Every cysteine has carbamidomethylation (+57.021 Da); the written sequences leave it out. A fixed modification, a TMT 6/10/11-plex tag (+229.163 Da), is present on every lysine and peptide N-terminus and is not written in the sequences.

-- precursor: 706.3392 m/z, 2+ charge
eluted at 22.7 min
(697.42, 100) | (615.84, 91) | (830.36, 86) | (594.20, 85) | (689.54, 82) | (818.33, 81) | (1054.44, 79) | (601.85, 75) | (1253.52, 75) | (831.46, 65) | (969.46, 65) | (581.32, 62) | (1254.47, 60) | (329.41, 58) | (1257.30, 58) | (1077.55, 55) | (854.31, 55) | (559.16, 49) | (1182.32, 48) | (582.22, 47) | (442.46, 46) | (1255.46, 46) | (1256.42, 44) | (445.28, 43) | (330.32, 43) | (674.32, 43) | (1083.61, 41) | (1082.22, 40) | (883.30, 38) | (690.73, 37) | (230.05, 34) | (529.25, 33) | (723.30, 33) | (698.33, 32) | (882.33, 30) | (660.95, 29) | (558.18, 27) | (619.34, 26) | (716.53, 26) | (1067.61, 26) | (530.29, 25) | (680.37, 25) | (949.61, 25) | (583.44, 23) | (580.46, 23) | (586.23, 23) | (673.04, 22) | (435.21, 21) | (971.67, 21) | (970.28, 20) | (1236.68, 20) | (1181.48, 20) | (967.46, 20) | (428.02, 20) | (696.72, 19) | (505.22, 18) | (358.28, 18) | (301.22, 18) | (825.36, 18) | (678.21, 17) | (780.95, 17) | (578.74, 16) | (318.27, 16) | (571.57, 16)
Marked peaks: 358.28 [b1]; 445.28 [b2]; 594.20 [y4]; 697.42 [prec-H2O²⁺]; 723.30 [y5]; 818.33 [b5]; 854.31 [y6]; 967.46 [y7]; 1054.44 [y8]; 1077.55 [b7]
Putative peptide: QSLMEMQCR
Confidence: 99%
Modified residues: only the fixed ones
Formula: C53[13C]4H99N16[15N]O18S3
Monoisotopic mass: 1410.6621 Da
Organism: Mus musculus
Precursor neutral mass: 1410.664 Da

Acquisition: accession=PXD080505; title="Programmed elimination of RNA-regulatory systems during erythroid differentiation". Species in the dataset: Homo sapiens and Mus musculus. The sample: material: sorted blood reticulocytes; method: TMT multiplexed, SPS-MS3 with FAIMS; fraction: BPRP fraction 05. Proteins were subjected to digestion with trypsin. Precursors were fragmented using CID. Expect fragment mass errors of up to 0.5 m/z.